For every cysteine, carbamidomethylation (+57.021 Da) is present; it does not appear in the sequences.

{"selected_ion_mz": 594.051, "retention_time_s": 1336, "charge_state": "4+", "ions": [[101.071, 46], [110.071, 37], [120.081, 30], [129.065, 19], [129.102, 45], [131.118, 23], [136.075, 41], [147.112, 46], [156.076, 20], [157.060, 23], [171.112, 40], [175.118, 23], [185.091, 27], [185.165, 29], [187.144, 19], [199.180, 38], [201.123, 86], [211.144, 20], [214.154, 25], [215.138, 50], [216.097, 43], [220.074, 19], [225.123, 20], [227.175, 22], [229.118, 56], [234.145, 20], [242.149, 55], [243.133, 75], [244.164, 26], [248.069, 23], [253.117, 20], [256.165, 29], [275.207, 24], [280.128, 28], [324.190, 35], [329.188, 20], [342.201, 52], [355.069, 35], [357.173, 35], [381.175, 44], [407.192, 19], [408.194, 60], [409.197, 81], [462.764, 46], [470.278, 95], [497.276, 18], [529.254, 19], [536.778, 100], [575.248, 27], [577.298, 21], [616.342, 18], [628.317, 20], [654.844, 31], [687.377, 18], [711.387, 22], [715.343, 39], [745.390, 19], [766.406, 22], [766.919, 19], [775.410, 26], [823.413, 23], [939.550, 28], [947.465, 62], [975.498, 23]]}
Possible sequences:
- AALLLGTHHVVEDQSSSGNQGPR	low, 60%
Observed mass: 2372.175 Da
Assigned peaks: {"101.07": "imm(Q)", "110.07": "imm(H)", "175.12": "y_1+", "256.17": "b_3+", "329.19": "y_3+", "628.32": "y_6+", "715.34": "y_7+"}

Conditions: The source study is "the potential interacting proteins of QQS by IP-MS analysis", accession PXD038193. The sample was sourced from Arabidopsis thaliana. Sample details: material: anthers; time: flower stage 12-15; genotype: wild type; extract: anti-FLAG immunoprecipitation. The proteins had been digested by trypsin. Which instrument and fragmentation? LTQ and HCD.